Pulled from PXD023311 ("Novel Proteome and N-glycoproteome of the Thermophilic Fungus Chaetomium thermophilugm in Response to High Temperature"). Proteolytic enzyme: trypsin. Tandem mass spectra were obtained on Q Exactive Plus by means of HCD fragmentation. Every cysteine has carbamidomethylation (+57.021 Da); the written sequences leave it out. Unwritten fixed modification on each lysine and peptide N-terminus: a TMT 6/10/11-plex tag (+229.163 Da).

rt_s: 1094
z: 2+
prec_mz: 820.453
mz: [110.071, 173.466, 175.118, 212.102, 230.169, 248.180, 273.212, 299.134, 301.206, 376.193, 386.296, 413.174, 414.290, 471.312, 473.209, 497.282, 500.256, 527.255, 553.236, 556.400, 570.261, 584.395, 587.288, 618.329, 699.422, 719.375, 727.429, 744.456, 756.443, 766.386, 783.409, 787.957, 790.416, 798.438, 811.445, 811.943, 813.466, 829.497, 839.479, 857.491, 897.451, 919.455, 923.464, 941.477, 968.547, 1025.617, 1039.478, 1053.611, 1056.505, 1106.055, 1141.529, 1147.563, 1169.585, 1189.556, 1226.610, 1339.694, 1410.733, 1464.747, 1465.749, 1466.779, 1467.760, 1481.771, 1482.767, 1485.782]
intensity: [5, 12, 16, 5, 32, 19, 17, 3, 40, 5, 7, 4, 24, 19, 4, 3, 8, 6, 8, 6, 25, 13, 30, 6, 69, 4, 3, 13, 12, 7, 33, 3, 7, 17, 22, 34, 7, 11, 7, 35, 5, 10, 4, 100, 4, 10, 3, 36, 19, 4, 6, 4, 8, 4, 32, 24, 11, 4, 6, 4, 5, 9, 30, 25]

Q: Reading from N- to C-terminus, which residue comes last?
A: R = arginine.

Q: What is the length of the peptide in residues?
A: 14 residues in total.

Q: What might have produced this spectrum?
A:
- ALGLN(deam)GTPVPNSNR | 0.99

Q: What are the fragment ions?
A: y1 = 175.12 | y3 = 376.19 | y5 = 587.29 | y7 = 783.41 | y9 = 941.48 | y10 = 1056.51 | y11 = 1169.59 | y12 = 1226.61 | y13 = 1339.69 | b1 = 301.21 | b2 = 414.29 | b3 = 471.31 | b4 = 584.40 | b5 = 699.42 | b6 = 756.44 | b7 = 857.49 | b9 = 1053.61 | y4-NH3 = 473.21 | y5-NH3 = 570.26 | y7-NH3 = 766.39 | y9-H2O = 923.46 | y10-NH3 = 1039.48 | b7-H2O = 839.48 | a1 = 273.21 | a2 = 386.30 | a4 = 556.40 | a7 = 829.50 | a9 = 1025.62 | precursor-H2O^2 = 811.45 | precursor-NH3^2 = 811.94 | internal-PN = 212.10 | internal-PNS = 299.13 | internal-PNSN = 413.17 | cleaved tag = 230.17

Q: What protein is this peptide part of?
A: RRM domain-containing protein (CTHT_0055850, G0SC42, Chaetomium thermophilum), residues 98 to 111.

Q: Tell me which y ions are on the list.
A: y1, y3, y5, y7, y9, y10, y11, y12 and y13.

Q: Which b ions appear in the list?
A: b1, b2, b3, b4, b5, b6, b7 and b9.